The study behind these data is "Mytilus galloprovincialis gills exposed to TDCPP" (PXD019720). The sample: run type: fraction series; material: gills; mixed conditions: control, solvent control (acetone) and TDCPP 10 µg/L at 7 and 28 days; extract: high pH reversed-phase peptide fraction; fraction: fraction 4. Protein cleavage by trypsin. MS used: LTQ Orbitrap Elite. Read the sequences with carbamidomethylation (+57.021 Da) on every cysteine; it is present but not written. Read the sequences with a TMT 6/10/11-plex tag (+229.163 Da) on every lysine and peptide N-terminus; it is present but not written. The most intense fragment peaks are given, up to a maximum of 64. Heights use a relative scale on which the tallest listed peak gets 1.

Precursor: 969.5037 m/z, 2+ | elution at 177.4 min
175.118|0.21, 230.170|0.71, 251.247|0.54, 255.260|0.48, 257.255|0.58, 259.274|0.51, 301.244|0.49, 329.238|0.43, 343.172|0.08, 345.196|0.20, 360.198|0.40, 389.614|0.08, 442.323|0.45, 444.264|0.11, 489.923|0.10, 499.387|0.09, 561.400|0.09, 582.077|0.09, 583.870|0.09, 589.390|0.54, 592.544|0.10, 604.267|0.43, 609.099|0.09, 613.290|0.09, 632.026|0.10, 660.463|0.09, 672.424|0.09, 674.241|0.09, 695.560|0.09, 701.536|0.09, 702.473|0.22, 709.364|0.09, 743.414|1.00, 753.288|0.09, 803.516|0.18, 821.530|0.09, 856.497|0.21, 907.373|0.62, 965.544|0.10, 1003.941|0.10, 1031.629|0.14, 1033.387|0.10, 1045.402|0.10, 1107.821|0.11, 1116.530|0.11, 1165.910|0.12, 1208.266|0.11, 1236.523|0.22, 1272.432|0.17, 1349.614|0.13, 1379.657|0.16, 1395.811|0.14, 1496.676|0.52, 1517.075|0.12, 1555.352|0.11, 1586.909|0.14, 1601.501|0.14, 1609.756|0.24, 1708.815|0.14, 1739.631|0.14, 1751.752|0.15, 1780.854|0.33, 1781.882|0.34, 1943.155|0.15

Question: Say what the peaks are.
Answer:
175.118  y1+ +R
360.198  y3+ +NA
604.267  y5+ +ED
907.373  y8+ +TSD
1236.523  y11+ +TLD
1349.614  y12+ +I
1496.676  y13+ +F
1609.756  y14+ +L
329.238  b1+ +V
442.323  b2+ +L
589.390  b3+ +F
702.473  b4+ +I
803.516  b5+ +T
1031.629  b7+ +LD
343.172  y3-NH3+
301.244  a1+
561.400  a3+
230.170  intact tag

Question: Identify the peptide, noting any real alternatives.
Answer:
  VLFITLDTSDEDNAR (prob. 99%)

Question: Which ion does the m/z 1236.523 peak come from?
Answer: At m/z 1236.523 the ion is y11+, which denotes the last 11 residues (TLDTSDEDNAR), charge 1+.